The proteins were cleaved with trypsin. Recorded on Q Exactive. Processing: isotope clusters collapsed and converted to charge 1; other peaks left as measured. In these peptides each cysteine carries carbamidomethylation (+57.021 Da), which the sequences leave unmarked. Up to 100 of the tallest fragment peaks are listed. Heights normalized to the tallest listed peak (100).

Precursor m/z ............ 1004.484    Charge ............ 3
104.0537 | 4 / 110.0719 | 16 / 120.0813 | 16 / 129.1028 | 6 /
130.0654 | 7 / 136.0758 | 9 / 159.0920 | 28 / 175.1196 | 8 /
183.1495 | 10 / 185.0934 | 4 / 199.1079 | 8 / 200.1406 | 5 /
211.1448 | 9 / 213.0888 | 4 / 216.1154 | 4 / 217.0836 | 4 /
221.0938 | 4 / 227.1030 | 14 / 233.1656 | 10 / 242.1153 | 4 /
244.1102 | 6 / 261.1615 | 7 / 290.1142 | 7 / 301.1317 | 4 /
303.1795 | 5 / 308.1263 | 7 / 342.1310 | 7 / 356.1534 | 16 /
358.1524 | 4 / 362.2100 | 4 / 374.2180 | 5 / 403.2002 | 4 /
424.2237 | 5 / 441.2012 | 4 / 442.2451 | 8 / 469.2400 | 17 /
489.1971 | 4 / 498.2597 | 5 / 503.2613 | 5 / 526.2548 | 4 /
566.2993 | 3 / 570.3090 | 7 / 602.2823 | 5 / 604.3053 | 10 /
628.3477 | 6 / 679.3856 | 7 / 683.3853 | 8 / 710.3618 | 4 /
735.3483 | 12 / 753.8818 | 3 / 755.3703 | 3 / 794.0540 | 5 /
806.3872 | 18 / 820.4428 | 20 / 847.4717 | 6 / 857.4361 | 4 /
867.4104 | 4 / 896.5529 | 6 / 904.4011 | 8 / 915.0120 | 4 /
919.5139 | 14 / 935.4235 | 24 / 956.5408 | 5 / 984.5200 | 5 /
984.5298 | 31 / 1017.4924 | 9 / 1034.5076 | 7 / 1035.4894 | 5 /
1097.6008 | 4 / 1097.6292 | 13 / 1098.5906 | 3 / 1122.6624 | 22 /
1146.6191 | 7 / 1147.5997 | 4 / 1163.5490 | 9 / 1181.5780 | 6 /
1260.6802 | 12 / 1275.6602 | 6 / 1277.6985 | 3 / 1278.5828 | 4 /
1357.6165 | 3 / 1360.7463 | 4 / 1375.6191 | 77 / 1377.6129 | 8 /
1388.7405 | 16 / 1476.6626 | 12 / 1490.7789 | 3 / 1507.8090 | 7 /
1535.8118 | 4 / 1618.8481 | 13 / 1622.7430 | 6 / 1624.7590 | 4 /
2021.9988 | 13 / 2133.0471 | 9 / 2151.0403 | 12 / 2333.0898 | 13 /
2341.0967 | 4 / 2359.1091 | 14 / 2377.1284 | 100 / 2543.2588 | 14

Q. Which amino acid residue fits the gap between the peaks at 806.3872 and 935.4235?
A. A difference of 129.0363 is observed; it matches glutamate (E), residue mass 129.0426.

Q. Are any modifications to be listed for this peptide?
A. No, none to report.

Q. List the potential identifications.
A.
1. LPSGNPLPAHLYQFTPDEVEAMTEAQR (0.90)

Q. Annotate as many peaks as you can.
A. 1375.6191 y12 | 984.5298 b10 | 935.4235 y8 | 806.3872 y7 | 469.2400 b5 | 1388.7405 b13 | 110.0719 immonium H | 120.0813 immonium F | 2543.2588 y22 | 1618.8481 b15-H2O | 2333.0898 y20 | 1260.6802 b12 | 735.3483 y6 | 1476.6626 y13 | 604.3053 y5 | 183.1495 a2 | 1163.5490 y10 | 211.1448 b2 | 1017.4924 y9-NH3 | 136.0758 immonium Y | 199.1079 TP internal | 175.1196 y1 | 1507.8090 a14 | 679.3856 b7 | 342.1310 PDE internal | 1034.5076 y9 | 847.4717 b9 | 303.1795 y2 | 503.2613 y4 | 374.2180 y3 | 956.5408 a10 | 185.0934 PS internal | 104.0537 immonium M | 1360.7463 a13 | 213.0888 PD internal | 1535.8118 b14 | 441.2012 PDEV internal | 710.3618 PAHLYQ internal | 1097.6008 b11 | 867.4104 y15-H2O^2 | 1278.5828 y11 | 242.1153 PSG internal | 566.2993 b6 | 1357.6165 y12-H2O